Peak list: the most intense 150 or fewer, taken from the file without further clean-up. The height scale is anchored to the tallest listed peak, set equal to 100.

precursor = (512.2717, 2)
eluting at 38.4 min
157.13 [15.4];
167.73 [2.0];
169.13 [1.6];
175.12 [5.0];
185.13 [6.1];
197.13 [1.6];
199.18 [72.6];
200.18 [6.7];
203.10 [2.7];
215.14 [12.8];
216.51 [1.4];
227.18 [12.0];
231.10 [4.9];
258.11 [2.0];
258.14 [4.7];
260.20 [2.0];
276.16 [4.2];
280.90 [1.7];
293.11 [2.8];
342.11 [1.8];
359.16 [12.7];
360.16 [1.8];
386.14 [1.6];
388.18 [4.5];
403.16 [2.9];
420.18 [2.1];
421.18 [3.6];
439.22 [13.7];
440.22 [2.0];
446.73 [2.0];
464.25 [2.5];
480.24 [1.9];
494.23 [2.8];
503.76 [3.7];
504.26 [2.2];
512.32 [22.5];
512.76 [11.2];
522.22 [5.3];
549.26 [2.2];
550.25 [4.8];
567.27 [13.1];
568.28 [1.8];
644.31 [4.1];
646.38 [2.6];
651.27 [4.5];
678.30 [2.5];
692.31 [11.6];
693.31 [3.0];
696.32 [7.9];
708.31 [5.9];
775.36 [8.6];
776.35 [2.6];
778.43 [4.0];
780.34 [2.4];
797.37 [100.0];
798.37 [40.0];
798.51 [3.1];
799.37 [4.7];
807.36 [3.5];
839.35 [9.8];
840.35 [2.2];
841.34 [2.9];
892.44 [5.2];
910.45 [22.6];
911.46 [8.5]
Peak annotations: 276.16: y2 +EK | 439.22: y3 +Y | 567.27: y4 +Q | 696.32: y5 +E | 797.37: y6 +T | 910.45: y7 +I | 227.18: b2 +II | 258.14: y2-H2O | 549.26: y4-H2O | 550.25: y4-NH3 | 678.30: y5-H2O | 780.34: y6-NH3 | 892.44: y7-H2O | 446.73: y7-H2O^2 | 199.18: a2 | 503.76: p-NH3^2 | 197.13: internal IT-H2O | 203.10: internal TE-CO | 215.14: internal IT | 231.10: internal TE | 258.11: internal EQ | 293.11: internal YE | 359.16: internal TEQ | 522.22: internal TEQY | 200.18: a2 13C | 360.16: internal TEQ 13C | 440.22: y3 13C | 504.26: p-NH3^2 13C | 568.28: y4 13C | 798.37: y6 13C | 799.37: y6 13C2 | 911.46: y7 13C
Match: IITEQYEK (almost certain)
Mods: none
Chemical formula: C46H74N10O16
Precursor error: +0.4 ppm
Share of listed intensity explained: 71%
Bonds covered: 6 of 7
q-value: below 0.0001
From protein: ATP-dependent zinc metalloprotease FtsH (ftsH, O67077)
Location: 554-561
Neutral mass: 1022.529 Da
Residues the ladder does not order: E7-K8

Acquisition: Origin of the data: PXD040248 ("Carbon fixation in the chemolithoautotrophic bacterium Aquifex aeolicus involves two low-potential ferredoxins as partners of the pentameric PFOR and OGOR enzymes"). The sample under study is from Aquifex aeolicus. Sample conditions: strain: VF5; material: cells; medium: SME mineral medium with thiosulfate under H2/CO2; time: late exponential phase; extract: total protein extract (5% SDS), S-Trap digestion. Digested with trypsin. Instrument: Q Exactive (fragmentation by HCD).